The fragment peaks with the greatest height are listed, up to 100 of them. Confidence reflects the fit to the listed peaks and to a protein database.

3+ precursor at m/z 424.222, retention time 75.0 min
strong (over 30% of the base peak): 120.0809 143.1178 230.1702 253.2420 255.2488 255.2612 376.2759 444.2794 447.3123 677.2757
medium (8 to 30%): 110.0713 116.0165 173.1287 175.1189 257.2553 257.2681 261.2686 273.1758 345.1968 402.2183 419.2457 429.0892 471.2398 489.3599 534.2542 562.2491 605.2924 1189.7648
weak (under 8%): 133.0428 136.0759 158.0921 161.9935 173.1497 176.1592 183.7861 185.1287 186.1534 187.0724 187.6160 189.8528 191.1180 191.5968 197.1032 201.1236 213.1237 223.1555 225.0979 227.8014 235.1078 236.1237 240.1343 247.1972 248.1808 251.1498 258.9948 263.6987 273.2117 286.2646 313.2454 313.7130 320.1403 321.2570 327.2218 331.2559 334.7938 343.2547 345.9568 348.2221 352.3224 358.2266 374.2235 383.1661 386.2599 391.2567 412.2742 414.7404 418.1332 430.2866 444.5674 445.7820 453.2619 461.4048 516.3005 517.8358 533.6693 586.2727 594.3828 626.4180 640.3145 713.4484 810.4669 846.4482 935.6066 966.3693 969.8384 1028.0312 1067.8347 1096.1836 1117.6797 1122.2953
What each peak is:
376.2759 y1
447.3123 y2
594.3828 y3
345.1968 b1
402.2183 b2
562.2491 b3
677.2757 b4
430.2866 y2-NH3
374.2235 a2
534.2542 a3
120.0809 immonium F
133.0428 immonium C(cam)
230.1702 tag ion
Potential peptides:
- (+229.16)-DGC(+57.02)DFAK(+229.16) | confident
PTMs: a TMT 6/10/11-plex tag on the N-terminus, carbamidomethylation on C3 and a TMT 6/10/11-plex tag on K7
Molecular formula: C49[13C]8H89N11[15N]2O17S
Theoretical neutral mass: 1269.6429 Da
Explained intensity: 37%
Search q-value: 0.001
Residues whose order the peaks leave open: none

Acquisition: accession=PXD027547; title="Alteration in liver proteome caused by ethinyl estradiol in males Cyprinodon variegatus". The sample material stems from Cyprinodon variegatus. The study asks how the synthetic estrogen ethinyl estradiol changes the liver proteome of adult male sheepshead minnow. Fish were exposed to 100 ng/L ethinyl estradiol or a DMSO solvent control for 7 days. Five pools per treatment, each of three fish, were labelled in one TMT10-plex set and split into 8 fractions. Sample details: run type: fraction series; material: liver; sex: male; TMT mix: 5 ethinyl estradiol 100 ng/L pools and 5 solvent control (DMSO) pools; time: 7 days exposure. For digestion, trypsin was used. Spectra from LTQ Orbitrap Elite.